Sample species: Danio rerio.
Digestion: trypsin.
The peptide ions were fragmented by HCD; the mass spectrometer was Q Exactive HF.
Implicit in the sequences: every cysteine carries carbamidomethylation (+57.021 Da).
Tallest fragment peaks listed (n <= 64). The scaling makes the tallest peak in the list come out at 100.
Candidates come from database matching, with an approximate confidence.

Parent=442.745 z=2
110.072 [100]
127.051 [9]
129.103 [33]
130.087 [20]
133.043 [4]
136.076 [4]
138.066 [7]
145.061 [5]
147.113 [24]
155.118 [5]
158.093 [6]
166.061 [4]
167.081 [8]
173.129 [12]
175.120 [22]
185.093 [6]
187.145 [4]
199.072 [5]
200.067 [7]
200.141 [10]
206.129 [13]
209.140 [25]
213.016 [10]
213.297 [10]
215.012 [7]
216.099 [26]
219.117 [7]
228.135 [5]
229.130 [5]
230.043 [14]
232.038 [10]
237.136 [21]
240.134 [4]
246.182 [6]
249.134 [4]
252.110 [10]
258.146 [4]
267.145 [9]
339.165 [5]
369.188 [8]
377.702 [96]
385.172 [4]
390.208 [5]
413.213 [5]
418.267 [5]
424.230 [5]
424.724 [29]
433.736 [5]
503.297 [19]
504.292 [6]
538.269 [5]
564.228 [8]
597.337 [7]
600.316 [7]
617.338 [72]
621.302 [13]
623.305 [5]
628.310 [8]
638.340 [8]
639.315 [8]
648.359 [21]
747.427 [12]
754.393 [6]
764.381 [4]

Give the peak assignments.
147.113 → y1 +K
246.182 → y2 +V
418.267 → y4 +AT
648.359 → y6 +TE
747.427 → y7 +V
237.136 → b2 +HV
538.269 → b5 +TEA
639.315 → b6 +T
129.103 → y1-H2O
130.087 → y1-NH3
621.302 → b6-H2O
209.140 → a2
110.072 → immonium H

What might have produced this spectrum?
HVTEATVK
Confidence: almost certain, 99%

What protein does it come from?
Complement component C9 (c9, B8A565), residues 444 to 451.

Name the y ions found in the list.
y1, y2, y4, y6 and y7.

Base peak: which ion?
The peak at m/z 110.072 is the ion immonium H, which here means the immonium ion of histidine.